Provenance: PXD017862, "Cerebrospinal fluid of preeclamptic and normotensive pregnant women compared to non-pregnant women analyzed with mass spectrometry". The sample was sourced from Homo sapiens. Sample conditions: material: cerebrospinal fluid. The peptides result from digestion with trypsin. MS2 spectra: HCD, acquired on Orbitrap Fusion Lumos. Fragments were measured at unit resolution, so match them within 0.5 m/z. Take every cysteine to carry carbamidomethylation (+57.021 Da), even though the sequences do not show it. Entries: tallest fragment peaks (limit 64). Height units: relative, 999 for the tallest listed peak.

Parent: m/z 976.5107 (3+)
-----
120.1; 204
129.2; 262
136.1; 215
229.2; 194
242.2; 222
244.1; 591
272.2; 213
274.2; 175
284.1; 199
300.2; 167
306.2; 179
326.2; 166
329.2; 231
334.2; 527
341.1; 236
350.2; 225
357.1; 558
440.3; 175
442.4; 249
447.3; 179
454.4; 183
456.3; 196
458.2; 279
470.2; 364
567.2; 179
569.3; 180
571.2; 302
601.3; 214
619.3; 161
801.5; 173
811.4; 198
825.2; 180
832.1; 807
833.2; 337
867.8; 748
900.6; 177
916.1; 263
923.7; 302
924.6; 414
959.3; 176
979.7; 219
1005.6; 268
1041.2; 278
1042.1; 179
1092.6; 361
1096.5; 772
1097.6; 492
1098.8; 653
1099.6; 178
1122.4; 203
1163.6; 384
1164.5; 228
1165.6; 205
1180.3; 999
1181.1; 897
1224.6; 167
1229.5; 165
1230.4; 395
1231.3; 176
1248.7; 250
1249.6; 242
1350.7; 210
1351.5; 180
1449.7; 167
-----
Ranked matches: {"LDAGLVYDAYLAPNNLKPVVAEFYGSK": 0.99}
Modifications: none | Calculated mass: 2926.5117 Da | Precursor error: -0.5 ppm | Share of listed intensity explained: 48% | Backbone bonds with an ion: 15 of 26 | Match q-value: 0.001 | From protein: Serotransferrin (TF, P02787) | Organism: Homo sapiens | Measured neutral mass: 2926.510 Da | Termini: one end was not made by the enzyme | Order not fixed by the main ion series: L1-D2, A9-Y10, P13-L16, P18-V20, A21-E22, Y24-K27
Peaks accounted for: 120.1 [F immonium], 129.2 [y1-H2O], 136.1 [Y immonium], 229.2 [b2], 272.2 [a3], 274.2 [y3-NH3], 300.2 [b3], 329.2 [a4], 357.1 [b4], 454.4 [y4], 470.2 [b5], 569.3 [b6], 601.3 [y5], 801.5 [y7], 832.1 [y15^2], 867.8 [y16^2], 900.6 [y8 or y25^3], 923.7 [y17^2], 1005.6 [y18^2 or b19-H2O^2], 1041.2 [y19^2], 1096.5 [y10], 1097.6 [y10+i], 1098.8 [y20^2], 1180.3 [y21^2], 1224.6 [y11], 1229.5 [y22^2]